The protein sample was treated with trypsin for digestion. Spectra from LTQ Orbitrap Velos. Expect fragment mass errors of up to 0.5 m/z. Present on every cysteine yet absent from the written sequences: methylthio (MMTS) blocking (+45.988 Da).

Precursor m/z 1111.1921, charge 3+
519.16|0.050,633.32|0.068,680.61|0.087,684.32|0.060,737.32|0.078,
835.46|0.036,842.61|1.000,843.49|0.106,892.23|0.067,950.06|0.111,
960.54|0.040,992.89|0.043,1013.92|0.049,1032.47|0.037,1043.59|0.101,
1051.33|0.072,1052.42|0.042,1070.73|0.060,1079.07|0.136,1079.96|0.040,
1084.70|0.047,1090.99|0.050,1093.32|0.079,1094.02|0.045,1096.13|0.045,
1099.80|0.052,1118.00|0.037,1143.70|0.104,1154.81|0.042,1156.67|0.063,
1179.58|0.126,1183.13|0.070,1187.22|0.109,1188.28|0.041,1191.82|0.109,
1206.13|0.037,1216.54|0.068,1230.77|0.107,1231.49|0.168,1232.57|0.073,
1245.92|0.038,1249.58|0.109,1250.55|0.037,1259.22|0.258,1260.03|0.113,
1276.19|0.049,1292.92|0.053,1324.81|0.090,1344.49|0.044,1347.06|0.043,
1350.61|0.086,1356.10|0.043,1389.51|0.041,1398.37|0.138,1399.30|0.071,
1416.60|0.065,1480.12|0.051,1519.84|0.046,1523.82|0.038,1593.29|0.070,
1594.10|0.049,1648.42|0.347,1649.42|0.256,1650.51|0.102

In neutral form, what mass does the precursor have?
A neutral mass of 3330.554 Da follows from (m/z − 1.00728) × 3.

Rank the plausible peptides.
(ac)-MLSYFMGSSEATSDVPLNKPLADSDPELFK
Confidence: 0.99

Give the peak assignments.
842.61 → y15²⁺
1648.42 → b15
1259.22 → y24²⁺
1649.42 → b15 iso1
1231.49 → y11
1398.37 → b26²⁺ or y26²⁺
1079.07 → y20²⁺
950.06 → y8
1191.82 → b22²⁺
1187.22 → y22²⁺
1230.77 → y23²⁺
1143.70 → y21²⁺
1043.59 → y19²⁺
1324.81 → y25²⁺
680.61 → y12²⁺
1350.61 → b25²⁺
737.32 → y13²⁺
1232.57 → y11 iso1
1593.29 → b29²⁺
992.89 → y18²⁺

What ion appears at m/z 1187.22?
The peak at m/z 1187.22 comes from y22²⁺, that is, the last 22 residues (SEATSDVPLNKPLADSDPELFK), charge 2+.

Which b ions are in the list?
b15, b22, b25 and b29.

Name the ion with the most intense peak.
The peak at m/z 842.61 is the ion y15²⁺, which here means the last 15 residues (PLNKPLADSDPELFK), charge 2+.

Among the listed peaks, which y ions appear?
y8, y11, y12, y13, y15, y18, y19, y20, y21, y22, y23, y24 and y25.